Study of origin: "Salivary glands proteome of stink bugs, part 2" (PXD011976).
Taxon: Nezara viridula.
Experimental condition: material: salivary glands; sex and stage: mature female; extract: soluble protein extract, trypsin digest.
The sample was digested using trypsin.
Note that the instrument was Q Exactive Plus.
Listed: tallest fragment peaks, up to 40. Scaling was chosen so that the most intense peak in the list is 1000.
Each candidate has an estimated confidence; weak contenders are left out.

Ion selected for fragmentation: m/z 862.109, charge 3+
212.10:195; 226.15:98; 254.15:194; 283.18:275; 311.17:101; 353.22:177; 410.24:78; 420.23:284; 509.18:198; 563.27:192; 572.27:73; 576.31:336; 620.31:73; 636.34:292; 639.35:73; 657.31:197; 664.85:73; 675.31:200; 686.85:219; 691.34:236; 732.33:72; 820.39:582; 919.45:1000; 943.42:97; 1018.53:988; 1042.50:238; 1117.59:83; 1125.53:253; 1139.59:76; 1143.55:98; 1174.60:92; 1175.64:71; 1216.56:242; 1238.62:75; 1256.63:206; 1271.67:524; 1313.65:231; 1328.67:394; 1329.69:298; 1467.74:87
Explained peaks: 212.10 = internal-PN, 254.15 = internal-PGV, 311.17 = internal-PNV, 353.22 = internal-PGVV, 420.23 = y3, 576.31 = y5, 636.34 = y12(2+), 657.31 = b7-H2O, 664.85 = y13(2+), 675.31 = b7, 691.34 = y6, 732.33 = b8, 820.39 = y7, 919.45 = y8, 943.42 = b10, 1018.53 = y9, 1042.50 = b11, 1117.59 = y10, 1125.53 = b12-H2O, 1143.55 = b12, 1174.60 = y11, 1238.62 = b13-H2O, 1256.63 = b13, 1271.67 = y12, 1313.65 = b14, 1328.67 = y13, 1467.74 = b16
Candidate: IGSGC[Carbamidomethyl]SIGPNVTLGPGVVVEDGVC[Carbamidomethyl]IK [secure, 99%]
Monoisotopic mass: 2583.3037 Da | Explained intensity: 79% | Taxon: Nezara viridula